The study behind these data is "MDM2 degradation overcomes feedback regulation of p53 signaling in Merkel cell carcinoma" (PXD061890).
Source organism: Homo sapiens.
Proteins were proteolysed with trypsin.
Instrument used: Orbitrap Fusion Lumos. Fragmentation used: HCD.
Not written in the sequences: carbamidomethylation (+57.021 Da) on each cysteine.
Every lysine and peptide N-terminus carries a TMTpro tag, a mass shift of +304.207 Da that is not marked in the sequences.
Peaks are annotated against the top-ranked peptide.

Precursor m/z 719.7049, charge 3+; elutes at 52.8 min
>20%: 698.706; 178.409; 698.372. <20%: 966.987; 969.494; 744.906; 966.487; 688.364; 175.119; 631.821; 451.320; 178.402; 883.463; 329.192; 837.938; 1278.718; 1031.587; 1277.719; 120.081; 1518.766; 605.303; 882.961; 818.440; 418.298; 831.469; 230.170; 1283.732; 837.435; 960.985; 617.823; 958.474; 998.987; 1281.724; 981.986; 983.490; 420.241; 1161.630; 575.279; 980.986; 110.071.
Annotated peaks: 120.081: immonium F; 175.119: y1; 329.192: y3-CH4SO; 420.241: b1; 575.279: b7(2+); 605.303: y5-CH4SO; 631.821: b8(2+); 688.364: b9(2+); 698.372: parent-CH4SO(3+); 744.906: b10(2+); 818.440: b11(2+); 831.469: y7-CH4SO; 882.961: b12(2+); 883.463: b12(2+) 13C; 983.490: b14-NH3(2+); 1031.587: y9-CH4SO
Leading candidate: DRPMEESLLLFEAM[+15.9949]R
Estimated confidence: 0.90
Error: -0.1 ppm
Taxon: Homo sapiens
Order not shown by the fragments: R2-S7, A13-M14